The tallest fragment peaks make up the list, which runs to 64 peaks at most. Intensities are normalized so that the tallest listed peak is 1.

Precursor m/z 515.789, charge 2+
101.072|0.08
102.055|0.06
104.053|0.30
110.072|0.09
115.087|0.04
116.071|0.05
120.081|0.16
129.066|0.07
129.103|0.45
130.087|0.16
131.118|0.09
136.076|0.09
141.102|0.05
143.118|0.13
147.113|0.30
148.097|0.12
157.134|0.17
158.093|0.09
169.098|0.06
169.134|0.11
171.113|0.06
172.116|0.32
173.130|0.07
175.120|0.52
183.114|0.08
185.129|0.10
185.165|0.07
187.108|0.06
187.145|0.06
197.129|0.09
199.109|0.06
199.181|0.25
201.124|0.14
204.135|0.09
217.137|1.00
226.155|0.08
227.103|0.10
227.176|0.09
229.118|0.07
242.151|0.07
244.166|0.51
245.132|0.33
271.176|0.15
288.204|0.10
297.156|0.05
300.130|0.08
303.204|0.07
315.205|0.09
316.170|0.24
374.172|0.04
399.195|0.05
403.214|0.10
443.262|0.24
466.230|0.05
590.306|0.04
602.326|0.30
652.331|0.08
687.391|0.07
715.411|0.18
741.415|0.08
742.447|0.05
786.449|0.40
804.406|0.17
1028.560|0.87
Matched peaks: 101.072 = imm(Q), 104.053 = imm(M), 129.103 = y1-H2O, 130.087 = y1-NH3, 147.113 = y1, 187.108 = y2-NH3, 204.135 = y2, 217.137 = a2, 242.151 = int ALG, 245.132 = b2, 300.130 = int GNQ, 303.204 = y3, 316.170 = b3, 602.326 = y6, 715.411 = y7, 786.449 = y8
Candidate sequences: {"MLALGNQVGK": "very strong"}
Intensity explained: 39%
Bonds covered: 6 of 9
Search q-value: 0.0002
Protein match: Polycomb protein EED (EED, O75530)

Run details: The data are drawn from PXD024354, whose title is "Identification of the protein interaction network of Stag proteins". The biological source of the sample is Homo sapiens. The study maps chromatin-bound STAG1 (SA1) interaction partners in HCT116 cells with and without acute auxin-induced RAD21 (cohesin) degradation. SA1 immunoprecipitations from untreated, auxin-treated, control siRNA and SA1 siRNA cells, plus IgG mock pulldowns, were compared by label-free quantification in three biological replicates. Sample conditions: strain: HCT116 RAD21-mAID-mClover OsTIR1; material: chromatin-bound protein immunoprecipitate. The proteins underwent trypsin digestion. Acquisition was done on Q Exactive. Fragments with a clear isotope pattern were recalculated as singly charged ions.